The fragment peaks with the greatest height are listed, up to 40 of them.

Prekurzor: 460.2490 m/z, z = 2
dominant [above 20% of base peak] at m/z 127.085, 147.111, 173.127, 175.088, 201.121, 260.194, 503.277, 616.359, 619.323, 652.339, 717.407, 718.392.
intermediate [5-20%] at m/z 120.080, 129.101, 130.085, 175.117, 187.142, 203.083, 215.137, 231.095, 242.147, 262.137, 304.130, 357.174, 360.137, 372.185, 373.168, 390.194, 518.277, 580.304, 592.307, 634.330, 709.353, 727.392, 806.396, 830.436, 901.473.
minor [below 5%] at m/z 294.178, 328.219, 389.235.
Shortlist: {"AMTLLQDK": 0.99}
Modified residues: none
Observed mass: 918.483 Da
Fragment matches: 129.101 = y1-H2O | 130.085 = y1-NH3 | 147.111 = y1 | 175.088 = a2 | 203.083 = b2 | 262.137 = y2 | 304.130 = b3 | 328.219 = int(TLL) | 357.174 = int(LQD) | 372.185 = y3-H2O | 373.168 = y3-NH3 | 390.194 = y3 | 503.277 = y4 | 616.359 = y5 | 717.407 = y6 | 830.436 = y7-H2O

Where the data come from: The sample was taken from Arabidopsis thaliana. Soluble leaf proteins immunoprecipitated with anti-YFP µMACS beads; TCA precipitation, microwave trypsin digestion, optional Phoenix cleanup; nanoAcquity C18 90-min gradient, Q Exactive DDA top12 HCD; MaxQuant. The sample: strain: Col-0; extract: anti-YFP co-immunoprecipitate. The peptides result from digestion with trypsin. Note that the instrument was Q Exactive. Charge deconvolution was applied to those fragments whose charge was readable.